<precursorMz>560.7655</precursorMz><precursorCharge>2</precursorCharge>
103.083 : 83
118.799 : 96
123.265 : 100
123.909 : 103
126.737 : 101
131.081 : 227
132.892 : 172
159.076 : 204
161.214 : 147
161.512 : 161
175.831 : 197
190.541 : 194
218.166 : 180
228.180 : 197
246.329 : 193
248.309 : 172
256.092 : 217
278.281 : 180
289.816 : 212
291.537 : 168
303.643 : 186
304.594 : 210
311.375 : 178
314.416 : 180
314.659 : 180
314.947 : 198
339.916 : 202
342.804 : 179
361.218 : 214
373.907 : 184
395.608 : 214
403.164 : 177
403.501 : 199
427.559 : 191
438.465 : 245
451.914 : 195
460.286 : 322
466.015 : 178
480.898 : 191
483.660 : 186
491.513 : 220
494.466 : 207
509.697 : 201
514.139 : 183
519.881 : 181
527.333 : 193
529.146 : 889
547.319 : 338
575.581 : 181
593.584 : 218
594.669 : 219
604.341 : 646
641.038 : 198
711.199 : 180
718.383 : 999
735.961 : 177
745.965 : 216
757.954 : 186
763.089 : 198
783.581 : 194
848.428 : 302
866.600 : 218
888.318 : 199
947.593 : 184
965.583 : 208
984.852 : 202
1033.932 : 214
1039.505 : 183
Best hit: ASDENGSVSVR, 99%
Modifications: none
Calculated monoisotopic mass: 1119.5156 Da
Error: +0.7 ppm
Explained intensity: 21%
Order taken from the database: A1-S2, D3-E4, S9-R11
Fragment ions:
718.38,y7
604.34,y6
547.32,y5
460.29,y4
131.08,a2
256.09,b3-H2O
361.22,y3
159.08,b2

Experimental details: Sample: Chlamydomonas reinhardtii. Recorded for this sample: material: soluble secretome of mating gametes; extract: SDS-PAGE gel slice, tryptic digest. Digest: trypsin. Acquisition instrument: Orbitrap Fusion.